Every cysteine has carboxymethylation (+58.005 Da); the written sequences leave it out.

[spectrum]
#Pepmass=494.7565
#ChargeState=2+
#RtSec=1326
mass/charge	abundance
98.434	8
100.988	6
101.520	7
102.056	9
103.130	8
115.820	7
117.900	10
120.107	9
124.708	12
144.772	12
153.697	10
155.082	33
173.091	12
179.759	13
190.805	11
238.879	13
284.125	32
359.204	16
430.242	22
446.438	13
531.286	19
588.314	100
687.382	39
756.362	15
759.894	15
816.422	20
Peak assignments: 359.204 = y3 +SPR; 430.242 = y4 +A; 531.286 = y5 +T; 588.314 = y6 +G; 687.382 = y7 +V; 816.422 = y8 +E; 173.091 = b2 +AT; 155.082 = b2-H2O; 284.125 = b3-H2O; 102.056 = immonium E
Match: ATEVGTASPR
Match confidence: 99%
Modified residues: none
Calculated monoisotopic mass: 987.4985 Da
Cleavages seen: 6 of 9
Protein: Cadherin domain-containing protein (MEDL_54137, A0A8S3UHL4)
Location: 505-514
Protein's organism: Mytilus edulis
Neutral mass: 987.498 Da
Residues whose order the peaks leave open: A1-T2, S8-R10

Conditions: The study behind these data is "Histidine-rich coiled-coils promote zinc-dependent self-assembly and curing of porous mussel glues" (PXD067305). The sample analysed here came from Mytilus edulis. Digested with trypsin. The mass spectrometer was Orbitrap Fusion.